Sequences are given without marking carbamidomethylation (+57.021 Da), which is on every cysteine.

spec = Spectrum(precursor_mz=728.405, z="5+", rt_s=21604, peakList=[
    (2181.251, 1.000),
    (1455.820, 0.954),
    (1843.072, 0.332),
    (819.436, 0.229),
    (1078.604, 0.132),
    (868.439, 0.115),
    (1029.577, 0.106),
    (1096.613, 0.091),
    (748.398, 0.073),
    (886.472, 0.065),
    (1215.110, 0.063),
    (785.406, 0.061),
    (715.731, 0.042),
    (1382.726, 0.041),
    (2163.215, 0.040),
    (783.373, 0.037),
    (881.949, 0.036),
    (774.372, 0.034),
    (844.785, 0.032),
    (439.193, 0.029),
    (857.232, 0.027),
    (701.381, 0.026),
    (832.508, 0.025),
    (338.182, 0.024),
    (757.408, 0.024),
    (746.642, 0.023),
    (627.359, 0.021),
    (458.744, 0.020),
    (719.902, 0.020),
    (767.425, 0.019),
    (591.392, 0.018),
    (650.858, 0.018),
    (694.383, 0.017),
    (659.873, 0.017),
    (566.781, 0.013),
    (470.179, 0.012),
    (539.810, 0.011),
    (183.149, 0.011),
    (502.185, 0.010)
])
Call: DSHVPVLAPLPIGFAVFM(ox)VHLATIPITGTGINPAR
Probability correct: 90%
Modifications: oxidation on M18 | Calculated mass: 3636.9854 Da | Explained intensity: 21% | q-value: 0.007 | Measured neutral mass: 3636.989 Da | Stretches of unproven order: D1-V4, P5-L7, P11-I24, P25-I26, T27-T29, G30-R35
Peaks accounted for: 819.436 b8+, 1078.604 y11-H2O+, 1029.577 b10+, 1096.613 y11+, 748.398 b7+, 886.472 y9+, 439.193 b4+, 627.359 y6+, 458.744 b9++, 767.425 y8-H2O+, 539.810 y11-H2O++

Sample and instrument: Organism(s): Physcomitrium patens. The protein sample was treated with trypsin for digestion. Data acquired on LTQ Orbitrap Velos.